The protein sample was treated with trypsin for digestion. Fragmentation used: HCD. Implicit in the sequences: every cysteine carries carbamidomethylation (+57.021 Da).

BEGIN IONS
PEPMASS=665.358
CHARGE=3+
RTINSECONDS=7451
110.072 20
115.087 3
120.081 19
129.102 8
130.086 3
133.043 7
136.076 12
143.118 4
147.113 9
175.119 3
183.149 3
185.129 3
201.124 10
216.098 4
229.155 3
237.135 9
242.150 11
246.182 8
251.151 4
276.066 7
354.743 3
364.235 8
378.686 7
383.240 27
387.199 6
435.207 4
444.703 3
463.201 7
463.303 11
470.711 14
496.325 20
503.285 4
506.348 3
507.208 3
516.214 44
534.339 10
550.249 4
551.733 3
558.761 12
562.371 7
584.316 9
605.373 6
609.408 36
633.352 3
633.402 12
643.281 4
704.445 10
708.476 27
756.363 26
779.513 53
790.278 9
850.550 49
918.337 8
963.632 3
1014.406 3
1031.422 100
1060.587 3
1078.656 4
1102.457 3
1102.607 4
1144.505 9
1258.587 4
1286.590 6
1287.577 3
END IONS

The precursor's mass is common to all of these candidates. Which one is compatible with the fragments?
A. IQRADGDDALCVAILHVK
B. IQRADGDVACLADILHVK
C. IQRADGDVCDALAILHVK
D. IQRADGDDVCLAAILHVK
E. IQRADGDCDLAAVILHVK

The answer is IQRADGDCDLAAVILHVK, option E.

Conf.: 99%
Marked peaks: y1 = 147.113 | y2 = 246.182 | y3 = 383.240 | y4 = 496.325 | y5 = 609.408 | y6 = 708.476 | y6++ = 354.743 | y7 = 779.513 | y8 = 850.550 | y9 = 963.632 | y10 = 1078.656 | b2 = 242.150 | b5 = 584.316 | b7 = 756.363 | b7++ = 378.686 | b9 = 1031.422 | b9++ = 516.214 | b10 = 1144.505 | b12 = 1286.590 | y1-H2O = 129.102 | y1-NH3 = 130.086 | y2-NH3 = 229.155 | b9-H2O++ = 507.208 | a12 = 1258.587 | int. LA = 185.129 | int. HV = 237.135 | int. LH = 251.151 | int. DC = 276.066 | int. ILH = 364.235 | int. VILH = 463.303 | immonium H = 110.072 | immonium C(cam) = 133.043